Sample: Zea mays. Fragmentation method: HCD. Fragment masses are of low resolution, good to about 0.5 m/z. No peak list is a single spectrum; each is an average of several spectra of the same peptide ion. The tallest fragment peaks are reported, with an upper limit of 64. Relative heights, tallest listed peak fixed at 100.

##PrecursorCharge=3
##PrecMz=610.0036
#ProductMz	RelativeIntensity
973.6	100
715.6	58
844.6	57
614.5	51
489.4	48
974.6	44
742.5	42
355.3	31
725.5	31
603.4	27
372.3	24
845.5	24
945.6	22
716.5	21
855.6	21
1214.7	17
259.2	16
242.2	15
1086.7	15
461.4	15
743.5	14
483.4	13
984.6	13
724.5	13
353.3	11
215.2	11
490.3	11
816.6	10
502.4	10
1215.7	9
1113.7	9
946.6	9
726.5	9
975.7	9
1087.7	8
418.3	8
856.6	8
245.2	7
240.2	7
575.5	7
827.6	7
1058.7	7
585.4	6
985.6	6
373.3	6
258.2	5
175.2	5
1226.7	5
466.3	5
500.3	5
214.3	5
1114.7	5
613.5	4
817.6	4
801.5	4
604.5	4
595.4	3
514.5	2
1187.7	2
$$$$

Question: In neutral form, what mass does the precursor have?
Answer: Computed: 1826.989 Da. Method: (m/z − 1.00728) × 3.

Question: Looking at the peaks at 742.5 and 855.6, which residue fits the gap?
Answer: For a gap of 113.1, the match is leucine or isoleucine (L/I), with residue mass 113.1.

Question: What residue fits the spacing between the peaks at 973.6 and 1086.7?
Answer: Subtraction gives 113.1, which matches the residue mass of leucine or isoleucine (L/I) (113.1).

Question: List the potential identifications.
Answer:
1) RFNAILEELQIEQPK, 99%

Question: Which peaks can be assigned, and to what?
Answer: b8 973.6; b6 715.6; b7 844.6; y5 614.5; b4 489.4; b8+i 974.6; y6 742.5; y3-NH3 355.3; y6-NH3 725.5; y3 372.3; b7+i 845.5; b6+i 716.5; y7 855.6; b10 1214.7; b9 1086.7; a4 461.4; y6+i 743.5; y4-H2O 483.4; y8 984.6; y6-H2O 724.5; b4+i 490.3; b10+i 1215.7; y9 1113.7; y6-NH3+i 726.5; b9+i 1087.7; b3 418.3; y7+i 856.6; b4^2 245.2; b5-NH3 585.4; y8+i 985.6; y3+i 373.3; y10 1226.7; y9+i 1114.7

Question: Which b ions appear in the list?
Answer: b3, b4, b6, b7, b8, b9 and b10.

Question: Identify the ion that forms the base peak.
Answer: The m/z 973.6 peak is b8, meaning the first 8 residues (RFNAILEE), charge 1+.

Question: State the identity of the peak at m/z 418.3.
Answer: m/z 418.3 represents b3, namely the first 3 residues (RFN), charge 1+.

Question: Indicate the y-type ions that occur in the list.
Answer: y3, y5, y6, y7, y8, y9 and y10.